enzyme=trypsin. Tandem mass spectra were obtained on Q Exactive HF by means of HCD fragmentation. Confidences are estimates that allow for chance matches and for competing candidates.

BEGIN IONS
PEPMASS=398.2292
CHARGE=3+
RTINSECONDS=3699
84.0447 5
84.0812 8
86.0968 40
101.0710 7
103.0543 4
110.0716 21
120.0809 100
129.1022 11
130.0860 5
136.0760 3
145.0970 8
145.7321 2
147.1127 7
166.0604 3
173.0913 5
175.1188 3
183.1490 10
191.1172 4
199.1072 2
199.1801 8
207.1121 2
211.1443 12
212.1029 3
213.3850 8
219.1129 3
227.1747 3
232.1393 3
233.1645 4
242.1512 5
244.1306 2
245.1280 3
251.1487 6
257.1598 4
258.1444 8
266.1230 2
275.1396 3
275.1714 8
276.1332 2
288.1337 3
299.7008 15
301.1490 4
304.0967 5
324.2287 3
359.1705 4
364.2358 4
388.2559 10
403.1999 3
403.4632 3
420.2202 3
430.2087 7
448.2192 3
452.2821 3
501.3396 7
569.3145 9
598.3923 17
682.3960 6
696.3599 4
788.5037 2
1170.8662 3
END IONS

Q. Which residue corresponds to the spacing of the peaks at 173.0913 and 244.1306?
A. The difference is 71.0393, which corresponds to alanine (A), residue mass 71.0371.

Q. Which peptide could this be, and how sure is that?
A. TAAFGFPLIQK (secure, 99%)

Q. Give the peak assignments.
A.
84.0447  imm. Q-NH3
84.0812  imm. K-NH3
86.0968  imm. L/I
101.0710  imm. Q
120.0809  imm. F
129.1022  y1-H2O
130.0860  y1-NH3
145.0970  a2
147.1127  y1
173.0913  b2
183.1490  internal PL-CO
191.1172  internal AF-CO
199.1801  internal LI-CO
211.1443  internal PL
219.1129  internal AF
227.1747  internal LI
242.1512  internal IQ
244.1306  b3
245.1280  internal FP
257.1598  y2-H2O
258.1444  y2-NH3
275.1714  y2
276.1332  internal AFG
299.7008  y5^2
324.2287  internal PLI
388.2559  y3
430.2087  b5-H2O
448.2192  b5
501.3396  y4
598.3923  y5

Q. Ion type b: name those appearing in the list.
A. b2, b3 and b5.

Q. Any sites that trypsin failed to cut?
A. None present.

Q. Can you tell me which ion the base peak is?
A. Peak at m/z 120.0809, assigned imm. F: the immonium ion of phenylalanine.